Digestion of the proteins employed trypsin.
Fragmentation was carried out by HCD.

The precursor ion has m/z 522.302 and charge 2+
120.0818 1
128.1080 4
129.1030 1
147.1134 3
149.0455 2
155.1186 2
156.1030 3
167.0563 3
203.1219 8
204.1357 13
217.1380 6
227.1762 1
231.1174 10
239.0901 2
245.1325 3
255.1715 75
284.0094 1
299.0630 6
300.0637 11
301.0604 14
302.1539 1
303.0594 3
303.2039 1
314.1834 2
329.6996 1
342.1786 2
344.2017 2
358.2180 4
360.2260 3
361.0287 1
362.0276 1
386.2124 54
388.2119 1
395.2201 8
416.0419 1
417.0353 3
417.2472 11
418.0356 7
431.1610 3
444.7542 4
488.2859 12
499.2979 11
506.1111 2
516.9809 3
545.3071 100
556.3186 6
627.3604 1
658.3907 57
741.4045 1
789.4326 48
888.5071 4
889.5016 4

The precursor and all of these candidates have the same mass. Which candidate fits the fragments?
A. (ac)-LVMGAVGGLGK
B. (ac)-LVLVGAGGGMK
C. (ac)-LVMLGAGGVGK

C.

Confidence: confident
Fragment matches: {"128.1080": "a1", "129.1030": "y1-H2O", "147.1134": "y1", "156.1030": "b1", "203.1219": "int VM-CO", "204.1357": "y2", "217.1380": "int ML-CO", "227.1762": "a2", "231.1174": "int VM", "245.1325": "int ML", "255.1715": "b2", "302.1539": "int MLG", "303.2039": "y3", "329.6996": "y8++", "344.2017": "int VML", "358.2180": "a3", "360.2260": "y4", "386.2124": "b3", "395.2201": "y9++", "417.2472": "y5", "444.7542": "y10++", "488.2859": "y6", "499.2979": "b4", "545.3071": "y7", "556.3186": "b5", "627.3604": "b6", "658.3907": "y8", "741.4045": "b8", "789.4326": "y9", "888.5071": "y10"}